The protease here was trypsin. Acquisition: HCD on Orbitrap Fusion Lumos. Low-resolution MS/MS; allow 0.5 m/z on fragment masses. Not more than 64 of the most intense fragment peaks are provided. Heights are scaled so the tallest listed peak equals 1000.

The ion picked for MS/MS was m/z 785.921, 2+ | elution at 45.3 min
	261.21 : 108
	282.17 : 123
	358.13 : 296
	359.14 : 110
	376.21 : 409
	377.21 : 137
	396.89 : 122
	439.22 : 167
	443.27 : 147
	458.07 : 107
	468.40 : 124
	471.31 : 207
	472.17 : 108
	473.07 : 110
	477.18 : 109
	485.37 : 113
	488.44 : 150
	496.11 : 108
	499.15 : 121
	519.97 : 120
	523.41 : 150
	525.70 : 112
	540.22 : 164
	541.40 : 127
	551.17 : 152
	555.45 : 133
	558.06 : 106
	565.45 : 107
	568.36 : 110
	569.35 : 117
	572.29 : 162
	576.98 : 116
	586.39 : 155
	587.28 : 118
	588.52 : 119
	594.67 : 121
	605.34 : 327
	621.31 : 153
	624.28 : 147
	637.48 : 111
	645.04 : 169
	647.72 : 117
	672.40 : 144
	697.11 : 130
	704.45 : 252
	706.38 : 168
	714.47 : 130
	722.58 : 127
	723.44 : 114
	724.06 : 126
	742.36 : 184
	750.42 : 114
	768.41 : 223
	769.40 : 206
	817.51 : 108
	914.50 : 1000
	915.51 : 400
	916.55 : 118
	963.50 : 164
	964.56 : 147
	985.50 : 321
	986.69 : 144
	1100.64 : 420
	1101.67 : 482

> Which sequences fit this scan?
(pyro)-QVFLDAPLVEESLK, probability 0.99

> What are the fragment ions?
914.50: y8; 1100.64: y10; 915.51: y8 M+1; 605.34: y5; 985.50: y9; 358.13: b3; 704.45: y6; 471.31: b4; 586.39: b5; 443.27: a4; 986.69: y9 M+1; 569.35: b5-17; 568.36: b5-18; 817.51: y7

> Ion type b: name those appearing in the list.
b3, b4 and b5.

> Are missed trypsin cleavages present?
No missed cleavages.

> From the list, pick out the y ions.
y5, y6, y7, y8, y9 and y10.